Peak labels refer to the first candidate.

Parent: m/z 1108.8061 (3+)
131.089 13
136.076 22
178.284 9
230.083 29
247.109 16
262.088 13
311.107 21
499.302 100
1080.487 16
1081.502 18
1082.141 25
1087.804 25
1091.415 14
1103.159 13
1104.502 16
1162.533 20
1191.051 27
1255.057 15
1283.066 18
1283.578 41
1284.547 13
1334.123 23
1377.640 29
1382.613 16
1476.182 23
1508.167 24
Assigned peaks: 499.302 -> y4+ | 1080.487 -> y9+ | 1382.613 -> y13+ | 1104.502 -> y20++ | 1283.066 -> y24++ | 311.107 -> b2+ +YM(+15.99) | 247.109 -> b2-CH4SO+ | 136.076 -> imm(Y) | 1283.578 -> y24++ isotope
Rank 1: YM(+15.99)NM(+15.99)STGQGDSRGPWNQGSGTSYESDPNLR
Match confidence: uncertain
Other candidates: none found

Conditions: The sample comes from Acididesulfobacillus acetoxydans. Proteolysis was carried out with trypsin. Acquired on Orbitrap Exploris 480 with HCD.